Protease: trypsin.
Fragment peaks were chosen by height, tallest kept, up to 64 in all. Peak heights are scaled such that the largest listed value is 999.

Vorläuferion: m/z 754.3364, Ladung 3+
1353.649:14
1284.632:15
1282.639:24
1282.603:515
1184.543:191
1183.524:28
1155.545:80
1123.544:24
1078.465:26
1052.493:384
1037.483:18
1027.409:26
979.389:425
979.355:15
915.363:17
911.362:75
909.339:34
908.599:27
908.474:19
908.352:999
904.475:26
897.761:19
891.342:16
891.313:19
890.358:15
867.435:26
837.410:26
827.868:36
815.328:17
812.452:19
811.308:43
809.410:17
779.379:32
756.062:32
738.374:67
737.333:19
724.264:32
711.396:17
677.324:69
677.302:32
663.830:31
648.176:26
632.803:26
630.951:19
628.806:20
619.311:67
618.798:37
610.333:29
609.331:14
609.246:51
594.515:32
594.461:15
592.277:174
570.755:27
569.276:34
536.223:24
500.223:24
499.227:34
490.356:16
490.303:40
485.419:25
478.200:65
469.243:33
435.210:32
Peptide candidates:
- TALSHVEAGADMVAPSDMMDGR (confidence 0.99)
Mods: none
Elemental formula: C91H149N27O34S3
Calculated monoisotopic mass: 2259.9922 Da
Error: -2.2 ppm
Backbone bonds with an ion: 12 of 21
Order taken from the database: T1-V6, G9-A10, M19-R22
Interpreted peaks: {"469.243": "b(10)^2", "478.200": "y(4)", "592.277": "b(12)^2", "609.246": "y(5)", "609.331": "b(6)", "632.803": "b(13)-H2O^2", "677.324": "b(14)^2", "724.264": "y(6)", "738.374": "b(7)", "809.410": "b(8)", "811.308": "y(7)", "890.358": "y(8)-H2O", "891.342": "y(8)-NH3", "908.352": "y(8)", "979.389": "y(9)", "1052.493": "b(11)", "1078.465": "y(10)", "1155.545": "a(12)", "1183.524": "b(12)", "1282.603": "b(13)", "1353.649": "b(14)"}